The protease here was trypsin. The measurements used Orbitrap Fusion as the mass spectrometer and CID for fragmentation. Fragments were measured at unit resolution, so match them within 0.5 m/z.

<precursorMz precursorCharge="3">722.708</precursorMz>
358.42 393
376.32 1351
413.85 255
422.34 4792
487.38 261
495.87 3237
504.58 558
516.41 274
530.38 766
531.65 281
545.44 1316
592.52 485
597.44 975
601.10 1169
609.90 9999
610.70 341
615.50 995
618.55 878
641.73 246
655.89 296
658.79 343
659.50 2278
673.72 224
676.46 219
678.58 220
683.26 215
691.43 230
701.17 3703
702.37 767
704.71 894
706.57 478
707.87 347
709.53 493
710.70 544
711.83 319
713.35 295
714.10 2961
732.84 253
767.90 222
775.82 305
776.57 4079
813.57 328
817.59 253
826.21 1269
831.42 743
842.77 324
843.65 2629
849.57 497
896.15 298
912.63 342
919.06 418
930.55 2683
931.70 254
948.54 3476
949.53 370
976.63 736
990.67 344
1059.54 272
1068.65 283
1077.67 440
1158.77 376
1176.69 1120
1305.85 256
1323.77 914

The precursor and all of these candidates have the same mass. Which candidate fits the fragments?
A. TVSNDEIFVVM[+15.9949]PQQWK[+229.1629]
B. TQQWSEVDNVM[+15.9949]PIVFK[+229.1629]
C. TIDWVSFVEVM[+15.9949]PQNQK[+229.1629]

TIDWVSFVEVM[+15.9949]PQNQK[+229.1629], choice C. In terms of matched b and y ions, the counts are 3 for A, 2 for B and 23 for C.

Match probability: 0.99
Explained peaks:
358.42,y1-H2O
376.32,y1
422.34,y5++
495.87,y6++
504.58,y2
516.41,b4
545.44,y7++
597.44,b5-H2O
601.10,y8-H2O++
609.90,y8++
615.50,b5
618.55,y3
659.50,y9++
776.57,y11++
826.21,y12++
843.65,y5
849.57,b7
896.15,b15++
919.06,y13++
930.55,b8-H2O
931.70,b8-H2O M+1
948.54,b8
949.53,b8 M+1
976.63,y14++
990.67,y6
1077.67,b9
1176.69,b10
1323.77,b11